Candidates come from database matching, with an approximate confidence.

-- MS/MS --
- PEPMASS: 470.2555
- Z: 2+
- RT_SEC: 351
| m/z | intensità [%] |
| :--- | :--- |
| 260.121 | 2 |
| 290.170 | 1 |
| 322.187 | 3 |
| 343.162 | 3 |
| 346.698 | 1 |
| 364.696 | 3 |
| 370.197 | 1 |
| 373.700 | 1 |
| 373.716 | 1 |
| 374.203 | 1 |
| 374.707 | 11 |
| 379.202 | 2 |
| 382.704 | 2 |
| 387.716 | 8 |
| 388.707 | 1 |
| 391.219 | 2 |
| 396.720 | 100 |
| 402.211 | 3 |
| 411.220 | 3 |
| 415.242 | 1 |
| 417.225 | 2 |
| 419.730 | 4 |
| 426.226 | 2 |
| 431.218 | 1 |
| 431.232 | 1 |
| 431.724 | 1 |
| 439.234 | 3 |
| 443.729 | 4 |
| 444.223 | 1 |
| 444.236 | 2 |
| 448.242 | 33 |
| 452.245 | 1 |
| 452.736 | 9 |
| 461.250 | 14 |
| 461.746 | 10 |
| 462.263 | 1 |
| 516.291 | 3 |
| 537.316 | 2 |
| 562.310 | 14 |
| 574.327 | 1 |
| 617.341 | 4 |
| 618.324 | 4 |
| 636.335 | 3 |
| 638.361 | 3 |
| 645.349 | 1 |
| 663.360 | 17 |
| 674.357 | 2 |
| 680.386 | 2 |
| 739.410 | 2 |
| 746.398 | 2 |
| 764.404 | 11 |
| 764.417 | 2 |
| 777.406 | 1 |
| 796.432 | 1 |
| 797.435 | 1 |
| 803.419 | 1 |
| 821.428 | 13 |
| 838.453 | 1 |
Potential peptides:
1. TGTTTRRF - 99%
Chemical formula: C39H66N14O13; Precursor mass error: +3.3 ppm; Intensity explained: 34%; Cleavages seen: 6 of 7; Protein match: Small ribosomal subunit protein RACK1 (Rack1, P68040); Species: Mus musculus; Residues the ladder does not order: T5-R6
Peaks accounted for: 260.121 (b3), 290.170 (y4 2+), 322.187 (y2), 343.162 (b4-H2O), 379.202 (b7-NH3 2+), 382.704 (y6-NH3 2+), 387.716 (b7 2+), 391.219 (y6 2+), 411.220 (y7-NH3 2+), 419.730 (y7 2+), 461.250 (p-H2O 2+), 461.746 (p-NH3 2+), 562.310 (y4-NH3), 618.324 (b6), 663.360 (y5-NH3), 680.386 (y5), 764.404 (y6-NH3), 821.428 (y7-NH3), 838.453 (y7)

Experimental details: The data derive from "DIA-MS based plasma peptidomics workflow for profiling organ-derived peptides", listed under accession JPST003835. In terms of species, the sample is from Mus musculus. Sample details: material: plasma; extract: endogenous peptide extract. Protease digestion: not performed. MS instrument: timsTOF HT.